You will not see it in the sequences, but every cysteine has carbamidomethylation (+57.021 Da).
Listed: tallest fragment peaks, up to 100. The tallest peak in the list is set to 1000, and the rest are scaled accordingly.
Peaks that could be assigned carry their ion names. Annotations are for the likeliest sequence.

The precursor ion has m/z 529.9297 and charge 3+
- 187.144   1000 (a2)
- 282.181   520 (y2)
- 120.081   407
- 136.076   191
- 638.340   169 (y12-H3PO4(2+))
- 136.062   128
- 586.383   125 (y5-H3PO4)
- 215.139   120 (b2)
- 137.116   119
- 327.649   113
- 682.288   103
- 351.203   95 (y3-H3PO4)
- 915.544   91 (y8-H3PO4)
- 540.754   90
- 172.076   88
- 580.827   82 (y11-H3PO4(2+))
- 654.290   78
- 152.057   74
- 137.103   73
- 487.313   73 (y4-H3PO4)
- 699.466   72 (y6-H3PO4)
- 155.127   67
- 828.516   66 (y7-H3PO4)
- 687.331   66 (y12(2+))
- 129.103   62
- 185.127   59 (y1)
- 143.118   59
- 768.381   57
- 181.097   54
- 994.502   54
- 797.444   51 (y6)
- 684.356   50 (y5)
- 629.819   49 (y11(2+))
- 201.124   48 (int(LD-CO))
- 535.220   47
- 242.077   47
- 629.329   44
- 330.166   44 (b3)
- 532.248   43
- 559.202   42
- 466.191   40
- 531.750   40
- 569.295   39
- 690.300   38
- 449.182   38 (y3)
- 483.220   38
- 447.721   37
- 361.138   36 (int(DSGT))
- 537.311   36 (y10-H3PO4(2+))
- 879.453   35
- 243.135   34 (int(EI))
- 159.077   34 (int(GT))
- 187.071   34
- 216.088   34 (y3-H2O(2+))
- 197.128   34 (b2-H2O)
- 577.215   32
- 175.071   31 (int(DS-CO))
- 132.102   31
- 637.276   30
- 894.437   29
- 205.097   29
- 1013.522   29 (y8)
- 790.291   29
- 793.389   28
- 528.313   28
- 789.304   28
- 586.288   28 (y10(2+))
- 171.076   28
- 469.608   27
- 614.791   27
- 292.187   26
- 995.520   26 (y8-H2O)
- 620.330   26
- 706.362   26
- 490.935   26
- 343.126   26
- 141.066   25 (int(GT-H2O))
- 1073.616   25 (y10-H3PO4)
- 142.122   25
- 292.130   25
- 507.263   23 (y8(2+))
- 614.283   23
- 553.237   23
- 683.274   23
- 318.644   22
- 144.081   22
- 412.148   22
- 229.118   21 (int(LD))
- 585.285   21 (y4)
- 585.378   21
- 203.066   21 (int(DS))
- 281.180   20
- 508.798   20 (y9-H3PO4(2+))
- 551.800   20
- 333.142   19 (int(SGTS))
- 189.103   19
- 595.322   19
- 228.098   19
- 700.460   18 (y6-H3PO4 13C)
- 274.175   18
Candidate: TLDSGTSEIVK(+8.01)S(+79.97)PR(+10.01) (prob. 99%)
Mods: a heavy SILAC label on K11, phosphorylation on S12 and a heavy SILAC label on R14; Molecular formula: C50[13C]12H109N12[15N]6O27P; Theoretical neutral mass: 1586.7672 Da; Mass error: +0.1 ppm; Bonds covered: 10 of 13; Protein's organism: Homo sapiens; Observed mass: 1586.767 Da; Stretches of unproven order: T1-L2, G5-T6, S7-E8

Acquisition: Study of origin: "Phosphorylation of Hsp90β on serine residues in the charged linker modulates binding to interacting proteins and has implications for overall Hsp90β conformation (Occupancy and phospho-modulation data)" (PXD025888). Organism: Homo sapiens. Measurements were performed with Orbitrap Fusion as the instrument.